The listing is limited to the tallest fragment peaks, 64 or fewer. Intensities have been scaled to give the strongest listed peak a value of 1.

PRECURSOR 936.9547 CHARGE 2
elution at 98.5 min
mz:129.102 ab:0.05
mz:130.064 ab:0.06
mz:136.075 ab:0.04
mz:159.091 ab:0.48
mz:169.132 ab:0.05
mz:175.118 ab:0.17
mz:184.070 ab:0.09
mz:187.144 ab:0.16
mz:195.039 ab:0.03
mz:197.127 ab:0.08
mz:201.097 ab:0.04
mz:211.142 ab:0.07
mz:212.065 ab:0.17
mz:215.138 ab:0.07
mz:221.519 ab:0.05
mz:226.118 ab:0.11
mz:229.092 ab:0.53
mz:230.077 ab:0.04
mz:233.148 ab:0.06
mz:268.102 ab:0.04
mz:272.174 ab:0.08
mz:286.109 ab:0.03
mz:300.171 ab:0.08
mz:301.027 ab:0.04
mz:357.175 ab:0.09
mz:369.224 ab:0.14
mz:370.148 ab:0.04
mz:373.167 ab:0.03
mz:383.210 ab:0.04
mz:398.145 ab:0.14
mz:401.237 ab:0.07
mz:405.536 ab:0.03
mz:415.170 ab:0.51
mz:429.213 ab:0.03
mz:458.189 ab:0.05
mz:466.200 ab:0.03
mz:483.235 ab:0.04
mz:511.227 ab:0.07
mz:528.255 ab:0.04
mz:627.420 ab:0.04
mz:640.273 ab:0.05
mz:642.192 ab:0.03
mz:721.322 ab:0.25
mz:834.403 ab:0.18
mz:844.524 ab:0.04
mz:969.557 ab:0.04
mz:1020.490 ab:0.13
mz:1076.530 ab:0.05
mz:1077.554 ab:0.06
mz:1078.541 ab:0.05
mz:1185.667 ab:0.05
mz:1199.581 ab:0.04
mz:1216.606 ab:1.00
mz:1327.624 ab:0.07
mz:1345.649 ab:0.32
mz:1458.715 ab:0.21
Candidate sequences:
#1 NNWLEPVWLGC[Carbamidomethyl]SLER | near certain, 99%
Formula: C84H125N23O24S | Theoretical neutral mass: 1871.8989 Da | Precursor mass error: -2.1 ppm | Intensity explained: 72% | Bond coverage: 8 of 14 | Species: Nitrospira moscoviensis | Residues whose order the peaks leave open: P6-V7, G10-E14
Assigned peaks: immonium W 159.091 | internal-PV-CO 169.132 | y1 175.118 | internal-PV 197.127 | a2 201.097 | b2-NH3 212.065 | b2 229.092 | internal-WL-CO 272.174 | internal-WL 300.171 | b3-NH3 398.145 | b3 415.170 | internal-WLE 429.213 | b4-NH3 511.227 | b4 528.255 | b5-NH3 640.273 | y6 721.322 | y7 834.403 | y8 1020.490 | y10-NH3 1199.581 | y10 1216.606 | y11-H2O 1327.624 | y11 1345.649 | y12 1458.715

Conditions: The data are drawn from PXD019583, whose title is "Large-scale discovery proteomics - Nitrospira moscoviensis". Organism: Nitrospira moscoviensis. Conditions of this sample: run type: fraction series; strain: M-1; genome: NZ_CP011801.1; material: cells; medium: NOB mineral salts medium with nitrite; setting: membrane bioreactor, steady state; extract: soluble protein fraction, high pH reversed-phase fractionated; fraction: high pH fraction 7. Digestion of the proteins employed trypsin. Instrument for these spectra: Q Exactive.